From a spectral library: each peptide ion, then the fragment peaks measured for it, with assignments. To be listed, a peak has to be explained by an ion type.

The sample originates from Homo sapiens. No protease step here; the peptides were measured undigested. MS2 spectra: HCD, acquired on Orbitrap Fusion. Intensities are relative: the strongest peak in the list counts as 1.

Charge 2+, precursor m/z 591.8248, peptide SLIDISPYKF
173.128	1.00 [a2+]
201.123	0.65 [b2+]
982.524	0.59 [y8+]
869.441	0.56 [y7+]
86.096	0.49 [imm(L/I)]
641.330	0.40 [y5+]
554.298	0.40 [y4+]
120.081	0.24 [imm(F)]
294.181	0.20 [y2+]
389.219	0.20 [int PYK]
136.076	0.19 [imm(Y)]
754.413	0.15 [y6+]
429.235	0.15 [b4+]
233.129	0.14 [int PY-CO]
476.250	0.13 [int SPYK]
542.319	0.13 [b5+]
1017.560	0.13 [b9+]
261.124	0.12 [int PY]
314.208	0.12 [b3+]
582.821	0.12 [prec-H2O++]
491.767	0.11 [y8++]
229.118	0.11 [int ID]
629.351	0.11 [b6+]
292.166	0.10 [int YK]
166.086	0.10 [y1+]
Reliability: 99%

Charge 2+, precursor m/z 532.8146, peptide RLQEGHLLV
361.193	1.00 [b6++]
721.380	0.79 [b6+]
86.097	0.73 [imm(L/I)]
584.320	0.72 [b5+]
110.072	0.72 [imm(H)]
417.736	0.60 [b7++]
474.278	0.40 [b8++]
693.384	0.28 [a6+]
527.298	0.21 [b4+]
834.465	0.17 [b7+]
556.325	0.14 [a5+]
806.470	0.11 [a7+]
231.172	0.10 [y2+]
199.182	0.10 [int LL-CO]
499.303	0.08 [a4+]
523.813	0.07 [prec-H2O++]
398.254	0.07 [b3+]
227.177	0.06 [int LL]
567.293	0.06 [b5-NH3+]
213.161	0.04 [y2-H2O+]
704.355	0.04 [b6-NH3+]
510.272	0.03 [b4-NH3+]
Reliability: 99%

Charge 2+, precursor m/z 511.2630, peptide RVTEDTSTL
601.295	1.00 [b5+]
789.374	0.95 [b7+]
890.422	0.93 [b8+]
436.709	0.85 [b8-H2O++]
771.363	0.76 [b7-H2O+]
132.102	0.75 [y1+]
86.096	0.72 [imm(L/I)]
233.150	0.64 [y2+]
702.342	0.53 [b6+]
872.411	0.33 [b8-H2O+]
502.257	0.32 [prec-H2O++]
486.268	0.31 [b4+]
761.379	0.24 [a7+]
862.426	0.19 [a8+]
684.331	0.17 [b6-H2O+]
584.268	0.16 [b5-NH3+]
171.076	0.12 [int TS-H2O]
357.225	0.11 [b3+]
189.087	0.10 [int TS]
674.348	0.10 [a6+]
445.715	0.10 [b8++]
215.139	0.10 [y2-H2O+]
458.272	0.09 [a4+]
386.185	0.08 [b7-H2O++]
88.039	0.08 [imm(D)]
256.177	0.07 [b2+]
Reliability: 99%

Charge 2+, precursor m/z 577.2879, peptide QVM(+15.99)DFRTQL
568.283	1.00 [prec-H2O++]
664.378	0.39 [y5+]
779.404	0.25 [y6+]
926.439	0.24 [y7+]
862.440	0.21 [y7-CH4SO+]
200.139	0.18 [a2+]
517.310	0.16 [y4+]
358.143	0.13 [b3-NH3+]
473.170	0.08 [b4-NH3+]
511.740	0.08 [b8++]
1005.445	0.08 [b8-NH3+]
210.124	0.07 [b2-H2O+]
86.096	0.07 [imm(L/I)]
776.338	0.07 [b6-NH3+]
228.134	0.06 [b2+]
84.044	0.06 [imm(Q-NH3)]
503.227	0.06 [b8-NH3++]
132.102	0.06 [y1+]
101.071	0.06 [a1+]
500.283	0.05 [y4-NH3+]
243.134	0.05 [y2-NH3+]
877.387	0.04 [b7-NH3+]
120.081	0.04 [imm(F)]
230.114	0.04 [int TQ]
762.378	0.04 [y6-NH3+]
263.070	0.04 [int M(+15.99)D]
620.238	0.04 [b5-NH3+]
361.208	0.03 [y3+]
472.186	0.03 [b4-H2O+]
Reliability: 99%

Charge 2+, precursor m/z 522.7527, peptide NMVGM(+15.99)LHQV
799.413	1.00 [y7+]
700.345	0.92 [y6+]
218.096	0.64 [a2+]
246.091	0.55 [b2+]
345.159	0.37 [b3+]
110.071	0.34 [imm(H)]
86.096	0.20 [imm(L/I)]
383.204	0.20 [y3+]
104.053	0.16 [imm(M)]
735.415	0.15 [y7-CH4SO+]
228.134	0.12 [y2-H2O+]
636.347	0.12 [y6-CH4SO+]
84.044	0.11 [imm(Q-NH3)]
87.055	0.10 [a1+]
229.118	0.10 [y2-NH3+]
101.071	0.10 [imm(Q)]
266.125	0.09 [int HQ]
246.145	0.09 [y2+]
496.288	0.08 [y4+]
229.064	0.08 [b2-NH3+]
Reliability: 99%